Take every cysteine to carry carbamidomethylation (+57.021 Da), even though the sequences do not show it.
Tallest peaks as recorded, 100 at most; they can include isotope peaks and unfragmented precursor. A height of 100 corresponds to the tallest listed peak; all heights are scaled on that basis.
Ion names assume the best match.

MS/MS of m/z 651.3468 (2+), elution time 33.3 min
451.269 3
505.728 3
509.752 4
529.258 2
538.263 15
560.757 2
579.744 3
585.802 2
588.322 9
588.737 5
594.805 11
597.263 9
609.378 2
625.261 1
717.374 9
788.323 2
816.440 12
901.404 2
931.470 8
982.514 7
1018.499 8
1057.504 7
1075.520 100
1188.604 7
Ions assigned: 451.27 = y3 +YIR, 588.32 = y4 +H, 717.37 = y5 +E, 816.44 = y6 +V, 931.47 = y7 +D, 1018.50 = y8 +S, 509.75 = y8^2, 1075.52 = y9 +G, 538.26 = y9^2, 1188.60 = y10 +I, 594.81 = y10^2, 1057.50 = y9-18, 529.26 = y9-18^2, 585.80 = y10-18^2
Top hit: LIGSDVEHYIR
Confidence: 99%
PTMs: none
Calculated mass: 1300.6776 Da
Precursor mass error: +1.1 ppm
Precursor neutral mass: 1300.679 Da
Order not shown by the fragments: Y9-R11

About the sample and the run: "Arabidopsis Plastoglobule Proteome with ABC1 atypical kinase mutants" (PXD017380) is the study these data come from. Taxonomy: Arabidopsis thaliana. Conditions of this sample: strain: Col-0; time: 2.5 weeks growth; medium: soil, 16 hour photoperiod. The proteins had been digested by trypsin. Instrument | Q Exactive.